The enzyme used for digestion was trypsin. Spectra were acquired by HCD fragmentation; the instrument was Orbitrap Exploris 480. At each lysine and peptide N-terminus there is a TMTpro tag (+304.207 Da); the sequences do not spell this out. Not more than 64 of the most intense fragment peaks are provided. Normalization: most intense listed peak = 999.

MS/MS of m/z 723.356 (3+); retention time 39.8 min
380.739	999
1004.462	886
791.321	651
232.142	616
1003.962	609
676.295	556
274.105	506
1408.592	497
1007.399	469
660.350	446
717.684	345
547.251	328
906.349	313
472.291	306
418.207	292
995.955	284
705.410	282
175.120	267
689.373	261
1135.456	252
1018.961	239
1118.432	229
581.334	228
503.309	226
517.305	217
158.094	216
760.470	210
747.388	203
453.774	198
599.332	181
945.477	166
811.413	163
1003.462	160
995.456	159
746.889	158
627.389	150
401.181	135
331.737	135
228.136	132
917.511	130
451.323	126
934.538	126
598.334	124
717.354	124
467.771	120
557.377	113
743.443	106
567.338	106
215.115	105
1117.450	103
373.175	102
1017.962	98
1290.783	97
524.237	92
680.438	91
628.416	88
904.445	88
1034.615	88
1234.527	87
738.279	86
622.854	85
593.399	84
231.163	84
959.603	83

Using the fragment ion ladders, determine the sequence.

The 3+ precursor at m/z 723.356 corresponds to a neutral mass of 2167.046 Da.

The y-ion series, read from the C-terminus, with a start of 19.018 (water plus a proton):
y1 175.120: +156.102 = R
y2 232.142: +57.022 = G
y? 418.207: +186.065 = a gap (could be W, or A + D, or E + G, in either order)
y? 547.251: +129.044 = E
y? 676.295: +129.044 = E
y? 791.321: +115.026 = D
y? 906.349: +115.028 = D
y? 1007.399: +101.050 = T
y? 1135.456: +128.057 = Q
y? 1234.527: +99.071 = V
y? 1408.592: +174.065 = a gap (could be A + C, or S + S, in either order)
From the last y ion up to MH+: 759.46 = a gap (residues unknown)

The b series goes from the N-terminus, and its starting value is a proton (1.007):
b? 760.470: +759.463 = a gap (residues unknown)
b? 934.538: +174.068 = maybe S + S

Putting the steps together: {759.463}{174.068}VQTDDEE{186.065}GR. This is not a full sequence.

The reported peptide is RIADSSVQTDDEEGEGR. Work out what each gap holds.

(tmtpro)-RIAD weighs 759.456, for the gap of 759.463.
SS weighs 174.064, for the gap of 174.068.
GE weighs 186.064, for the gap of 186.065.
Total: 2167.031 Da calculated, 2167.046 Da from the precursor.

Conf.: 99%
Annotated peaks:
  380.739 b4(2+)
  791.321 y7
  232.142 y2
  676.295 y6
  274.105 ADS internal
  1408.592 y13
  1007.399 y9
  717.684 precursor-NH3(3+)
  547.251 y5
  906.349 y8
  418.207 y4
  175.120 y1
  689.373 b10(2+)
  1135.456 y10
  1118.432 y10-NH3
  581.334 b8(2+)
  517.305 b7(2+)
  158.094 y1-NH3
  760.470 b4
  747.388 b11(2+) isotope
  811.413 b12(2+)
  746.889 b11(2+)
  401.181 y4-NH3
  228.136 VQ internal
  917.511 b6-NH3
  934.538 b6
  717.354 precursor-H2O(3+)
  467.771 b6(2+)
  557.377 b2-NH3
  743.443 b4-NH3
  215.115 y2-NH3
  1117.450 y10-H2O
  628.416 b3-NH3
  904.445 b14(2+)
  1234.527 y11
  622.854 b9-H2O(2+)
  231.163 b1(2+)